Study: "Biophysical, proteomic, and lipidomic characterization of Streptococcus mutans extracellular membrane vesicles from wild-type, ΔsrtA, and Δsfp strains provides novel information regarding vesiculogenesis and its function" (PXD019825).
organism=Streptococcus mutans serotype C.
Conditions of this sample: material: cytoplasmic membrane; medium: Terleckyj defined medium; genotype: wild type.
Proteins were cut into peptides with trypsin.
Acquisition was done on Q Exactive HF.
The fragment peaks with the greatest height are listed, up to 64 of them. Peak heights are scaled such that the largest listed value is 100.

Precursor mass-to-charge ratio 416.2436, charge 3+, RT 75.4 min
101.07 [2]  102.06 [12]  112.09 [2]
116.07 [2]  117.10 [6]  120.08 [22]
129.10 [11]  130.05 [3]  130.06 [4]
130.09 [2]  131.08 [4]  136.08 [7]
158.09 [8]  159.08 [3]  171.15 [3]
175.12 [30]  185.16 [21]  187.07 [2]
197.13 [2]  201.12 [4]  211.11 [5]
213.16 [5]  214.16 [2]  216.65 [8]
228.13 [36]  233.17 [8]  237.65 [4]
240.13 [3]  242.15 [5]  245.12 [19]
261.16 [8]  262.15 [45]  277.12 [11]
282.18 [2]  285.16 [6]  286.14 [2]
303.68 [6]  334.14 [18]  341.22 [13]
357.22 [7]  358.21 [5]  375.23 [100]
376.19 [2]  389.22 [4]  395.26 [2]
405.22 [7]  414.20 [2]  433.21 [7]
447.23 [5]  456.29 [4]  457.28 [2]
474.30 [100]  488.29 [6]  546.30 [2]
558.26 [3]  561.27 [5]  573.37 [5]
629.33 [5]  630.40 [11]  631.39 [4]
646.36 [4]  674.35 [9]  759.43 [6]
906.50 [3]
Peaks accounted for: y1 175.12, y2 262.15, y3 375.23, y4 474.30, y4²⁺ 237.65, y5 573.37, y6 630.40, y7 759.43, y8 906.50, b2 228.13, b3 341.22, b4 488.29, b6 674.35, y1-NH3 158.09, y2-NH3 245.12, y3-H2O 357.22, y3-NH3 358.21, y4-H2O 456.29, b2-NH3 211.11, a6 646.36, int EG-CO 159.08, int VI-CO 185.16, int EG 187.07, int IS 201.12, int VI 213.16, int QI-CO 214.16, int IF-CO 233.17, int QI 242.15, int IF 261.16, int FE 277.12, int EGV 286.14, int FEG 334.14, int QIF 389.22, int FEGV 433.21, int IFEG 447.23, imm Q 101.07, imm E 102.06, imm R-NH3 112.09, imm F 120.08
Rank 1: VQIFEGVVISR, near certain
Elemental formula: C57H95N15O16; Theoretical neutral mass: 1245.7081 Da; Precursor mass error: +0.7 ppm; Intensity explained: 85%; Bond coverage: 9 of 10; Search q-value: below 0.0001; Source protein: Large ribosomal subunit protein bL19 (rplS, Q8DTP5); Location: 40-50; Taxon: Streptococcus mutans; Order taken from the database: V1-Q2